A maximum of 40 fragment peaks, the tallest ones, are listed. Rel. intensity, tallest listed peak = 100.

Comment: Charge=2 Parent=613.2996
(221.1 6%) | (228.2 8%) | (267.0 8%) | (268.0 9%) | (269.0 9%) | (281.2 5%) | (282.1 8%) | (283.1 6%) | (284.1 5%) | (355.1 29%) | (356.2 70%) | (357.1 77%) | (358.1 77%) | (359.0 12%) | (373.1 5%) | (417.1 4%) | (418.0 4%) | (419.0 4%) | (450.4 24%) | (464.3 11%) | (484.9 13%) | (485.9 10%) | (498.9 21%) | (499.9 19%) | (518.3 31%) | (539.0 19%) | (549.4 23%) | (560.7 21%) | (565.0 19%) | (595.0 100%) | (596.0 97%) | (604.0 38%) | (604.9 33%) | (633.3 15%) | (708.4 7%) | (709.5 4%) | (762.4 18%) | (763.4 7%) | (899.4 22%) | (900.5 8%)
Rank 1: [Carbamidomethyl]-LGVHEDTQNR, probability 0.65
Assigned peaks: 417.1 is y3, 518.3 is y4, 633.3 is y5, 762.4 is y6, 899.4 is y7, 450.4 is y7(2+), 228.2 is b2, 464.3 is b4, 708.4 is b6, 604.0 is precursor-H2O(2+), 709.5 is b6+i, 763.4 is y6+i, 900.5 is y7+i

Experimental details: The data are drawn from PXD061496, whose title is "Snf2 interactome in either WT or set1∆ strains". The sample was obtained from Saccharomyces cerevisiae. Conditions of this sample: material: Snf2-GFP affinity purification; extract: GFP nanobody pull-down, in-gel trypsin digest. Proteolysis was carried out with trypsin. Analysis was carried out on Orbitrap Fusion. Expect fragment mass errors of up to 0.5 m/z.